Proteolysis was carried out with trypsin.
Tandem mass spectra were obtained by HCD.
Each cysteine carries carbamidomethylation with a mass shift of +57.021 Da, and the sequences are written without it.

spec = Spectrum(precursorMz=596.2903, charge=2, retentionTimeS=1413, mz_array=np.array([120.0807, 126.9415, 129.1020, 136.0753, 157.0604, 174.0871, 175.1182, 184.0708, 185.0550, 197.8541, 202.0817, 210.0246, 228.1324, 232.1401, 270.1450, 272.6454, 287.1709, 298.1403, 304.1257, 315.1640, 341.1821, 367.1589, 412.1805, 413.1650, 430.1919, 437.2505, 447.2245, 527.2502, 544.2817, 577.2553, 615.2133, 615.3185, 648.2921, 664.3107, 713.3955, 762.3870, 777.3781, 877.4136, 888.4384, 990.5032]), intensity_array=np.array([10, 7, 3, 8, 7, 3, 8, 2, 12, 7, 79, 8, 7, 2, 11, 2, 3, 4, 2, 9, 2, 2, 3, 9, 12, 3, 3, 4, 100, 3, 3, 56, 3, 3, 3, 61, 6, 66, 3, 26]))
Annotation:
120.0807: F immonium
174.0871: a2
175.1182: y1
184.0708: b2-H2O
185.0550: b2-NH3
202.0817: b2
228.1324: internal NL
232.1401: y2
272.6454: y5²⁺
287.1709: a3
298.1403: b3-NH3
315.1640: b3
412.1805: b4-H2O
413.1650: b4-NH3
430.1919: b4
447.2245: y4
527.2502: y5-NH3
544.2817: y5
577.2553: b5
615.3185: y6
648.2921: b6
762.3870: y7
877.4136: y8
990.5032: y9
Top hit: SNLDFAPSQGR 0.99
Calculated mass: 1190.5680 Da
Precursor error: -1.6 ppm
Matched intensity: 86%